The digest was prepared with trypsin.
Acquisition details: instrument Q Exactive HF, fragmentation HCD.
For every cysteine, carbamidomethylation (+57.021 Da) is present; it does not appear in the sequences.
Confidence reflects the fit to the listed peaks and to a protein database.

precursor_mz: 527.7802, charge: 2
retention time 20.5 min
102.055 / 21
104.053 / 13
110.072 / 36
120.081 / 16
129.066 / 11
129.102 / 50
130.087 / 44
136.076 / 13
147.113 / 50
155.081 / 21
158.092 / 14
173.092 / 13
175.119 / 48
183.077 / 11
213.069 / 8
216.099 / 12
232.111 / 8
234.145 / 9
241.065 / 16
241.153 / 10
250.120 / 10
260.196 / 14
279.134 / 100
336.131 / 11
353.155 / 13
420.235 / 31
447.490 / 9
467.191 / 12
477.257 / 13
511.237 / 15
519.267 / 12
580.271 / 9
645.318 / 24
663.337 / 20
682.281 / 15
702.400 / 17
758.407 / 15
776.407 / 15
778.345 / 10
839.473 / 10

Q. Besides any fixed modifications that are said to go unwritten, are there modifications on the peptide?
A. None.

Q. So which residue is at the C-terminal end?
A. Lysine [K].

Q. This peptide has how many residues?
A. The peptide has 9 residues.

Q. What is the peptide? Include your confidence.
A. TNHEAELIK (prob. 99%)

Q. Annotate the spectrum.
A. 102.06 -> imm. E | 110.07 -> imm. H | 129.10 -> y1-H2O | 130.09 -> y1-NH3 | 147.11 -> y1 | 216.10 -> b2 | 260.20 -> y2 | 336.13 -> b3-NH3 | 353.16 -> b3 | 420.24 -> y7 2+ | 467.19 -> int. HEAE | 477.26 -> y8 2+ | 519.27 -> p-NH3 2+ | 682.28 -> b6 | 702.40 -> y6 | 778.35 -> b7-NH3 | 839.47 -> y7

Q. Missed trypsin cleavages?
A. Zero missed sites.

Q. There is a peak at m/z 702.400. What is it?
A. The annotation at m/z 702.400 is y6, which stands for the last 6 residues (EAELIK), charge 1+.